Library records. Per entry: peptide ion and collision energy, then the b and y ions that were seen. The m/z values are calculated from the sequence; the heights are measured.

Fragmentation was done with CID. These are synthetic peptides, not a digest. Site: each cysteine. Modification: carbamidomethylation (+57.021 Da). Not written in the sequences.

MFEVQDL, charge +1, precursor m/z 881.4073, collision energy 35
279.116   9 "b2"
375.187   23 "y3"
408.159   40 "b3"
474.256   16 "y4"
507.227   52 "b4"
603.298   11 "y5"
635.286   63 "b5"
750.367   100 "y6"

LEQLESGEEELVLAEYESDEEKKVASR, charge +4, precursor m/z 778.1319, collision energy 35
243.134   9 "b2"
333.188   2 "y3"
354.524   3 "y9^3"
371.193   19 "b3"
432.257   2 "y4"
473.769   3 "y8^2"
484.277   10 "b4"
531.283   2 "y9^2"
560.352   2 "y5"
574.799   6 "y10^2"
585.292   9 "y15^3"
613.319   17 "b5"
618.314   4 "y16^3"
639.320   10 "y11^2"
656.009   2 "y17^3"
688.446   1 "y6"
699.023   3 "y18^3"
700.351   8 "b6"
720.852   11 "y12^2"
742.037   8 "y19^3"
757.373   3 "b7"
785.373   16 "y13^2"
804.059   56 "y21^3"
817.489   1 "y7"
820.892   67 "y14^2"
833.070   100 "y22^3"
876.084   77 "y23^3"
877.434   73 "y15^2"
886.415   2 "b8"
913.778   61 "y24^3"
926.968   39 "y16^2"
946.532   1 "y8"
956.465   70 "y25^3"
983.510   14 "y17^2"
999.479   2 "y26^3"
1015.458   2 "b9"
1048.031   12 "y18^2"
1112.553   11 "y19^2"
1144.500   8 "b10"
1205.585   10 "y21^2"
1249.101   19 "y22^2"
1257.584   9 "b11"
1313.622   7 "y23^2"
1356.653   7 "b12"

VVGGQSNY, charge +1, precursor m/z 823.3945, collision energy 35
296.124   2 "y2"
313.187   4 "b4"
383.156   7 "y3"
441.246   24 "b5"
511.215   9 "y4"
528.278   12 "b6"
568.236   7 "y5"
625.258   100 "y6"
642.321   50 "b7"
724.326   6 "y7"

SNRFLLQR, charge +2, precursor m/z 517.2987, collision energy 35
175.119   47 "y1"
202.082   7 "b2"
253.130   2 "b4^2"
303.178   23 "y2"
309.672   2 "b5^2"
338.711   2 "y5^2"
358.183   31 "b3"
366.214   5 "b6^2"
416.262   70 "y3"
430.243   3 "b7^2"
473.783   10 "y7^2"
505.252   14 "b4"
529.346   48 "y4"
618.336   44 "b5"
676.414   100 "y5"
731.420   73 "b6"
832.515   6 "y6"
859.478   81 "b7"

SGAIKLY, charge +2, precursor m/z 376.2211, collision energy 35
145.061   46 "b2"
182.081   23 "y1"
216.098   49 "b3"
285.684   1 "b6^2"
295.165   10 "y2"
304.194   29 "y5^2"
329.182   25 "b4"
332.705   7 "y6^2"
423.260   53 "y3"
457.277   6 "b5"
536.344   100 "y4"
570.361   34 "b6"
607.381   88 "y5"
664.403   16 "y6"

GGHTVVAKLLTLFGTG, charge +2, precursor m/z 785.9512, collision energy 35
234.108   1 "y3"
252.109   2 "b3"
353.157   5 "b4"
381.177   15 "y4"
452.225   16 "b5"
475.289   2 "y9^2"
488.801   1 "b10^2"
494.261   9 "y5"
539.324   3 "b11^2"
551.294   14 "b6"
595.309   40 "y6"
595.866   26 "b12^2"
622.331   16 "b7"
660.400   28 "y13^2"
669.401   89 "b13^2"
697.911   35 "b14^2"
708.393   7 "y7"
728.930   17 "y14^2"
748.435   100 "b15^2"
750.426   10 "b8"
757.440   6 "y15^2"
821.477   4 "y8"
863.510   12 "b9"
949.572   12 "y9"
976.594   89 "b10"
1020.609   18 "y10"
1077.641   21 "b11"
1119.677   29 "y11"
1190.726   51 "b12"
1218.746   6 "y12"
1319.793   4 "y13"
1337.794   6 "b13"

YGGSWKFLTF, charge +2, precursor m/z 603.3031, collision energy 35
221.092   10 "b2"
267.134   62 "y2"
278.114   4 "b3"
365.146   6 "b4"
380.218   3 "y3"
464.750   3 "y7^2"
470.240   5 "b8^2"
520.764   41 "b9^2"
521.771   19 "y9^2"
527.286   7 "y4"
551.225   18 "b5"
655.381   21 "y5"
679.320   15 "b6"
826.388   12 "b7"
841.461   23 "y6"
928.493   6 "y7"
939.472   100 "b8"
985.514   13 "y8"
1040.520   74 "b9"
1042.536   7 "y9"

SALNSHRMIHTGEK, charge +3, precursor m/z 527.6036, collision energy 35
159.076   3 "b2"
272.160   3 "b3"
333.177   2 "y3"
383.701   5 "b7^2"
434.225   5 "y4"
449.222   7 "b8^2"
473.235   2 "b5"
486.258   11 "y8^2"
505.764   11 "b9^2"
554.788   10 "y9^2"
571.283   8 "y5"
574.293   6 "b10^2"
598.304   22 "y10^2"
610.294   2 "b6"
624.817   2 "b11^2"
653.328   3 "b12^2"
655.325   67 "y11^2"
684.367   3 "y6"
711.867   100 "y12^2"
717.849   35 "b13^2"
747.386   6 "y13^2"
815.408   2 "y7"
1010.520   2 "b9"

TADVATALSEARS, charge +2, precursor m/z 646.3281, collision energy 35
262.151   3 "y2"
288.119   5 "b3"
333.188   5 "y3"
387.187   4 "b4"
458.225   6 "b5"
462.231   11 "y4"
549.263   22 "y5"
559.272   5 "b6"
560.286   1 "y11^2"
593.807   100 "b12^2"
595.804   3 "y12^2"
630.309   7 "b7"
662.347   16 "y6"
733.384   9 "y7"
743.393   12 "b8"
830.425   7 "b9"
834.432   14 "y8"
905.469   14 "y9"
959.468   2 "b10"
1004.537   2 "y10"
1030.505   4 "b11"
1119.564   3 "y11"

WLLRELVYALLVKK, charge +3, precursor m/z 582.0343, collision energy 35
187.642   13 "y3^2"
244.184   10 "y4^2"
275.208   7 "y2"
300.171   3 "b2"
336.244   7 "y6^2"
374.276   17 "y3"
406.245   10 "b6^2"
417.776   30 "y7^2"
455.779   10 "b7^2"
467.310   13 "y8^2"
487.360   43 "y4"
523.852   23 "y9^2"
537.311   13 "b8^2"
569.356   13 "b4"
572.829   20 "b9^2"
600.444   40 "y5"
629.371   10 "b10^2"
666.424   10 "y11^2"
671.481   100 "y6"
685.913   13 "b11^2"
698.398   13 "b5"
722.966   53 "y12^2"
735.448   7 "b12^2"
779.508   23 "y13^2"
799.495   13 "b13^2"
811.482   23 "b6"
834.545   63 "y7"
910.551   47 "b7"
933.613   10 "y8"
1073.614   7 "b8"
1144.651   7 "b9"
1257.735   3 "b10"

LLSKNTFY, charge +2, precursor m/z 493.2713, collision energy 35
182.081   29 "y1"
227.175   30 "b2"
314.207   2 "b3"
329.150   6 "y2"
380.187   7 "y6^2"
402.734   11 "b7^2"
436.729   2 "y7^2"
442.302   2 "b4"
657.393   6 "b6"
672.335   3 "y5"
759.367   100 "y6"
804.461   63 "b7"
872.451   3 "y7"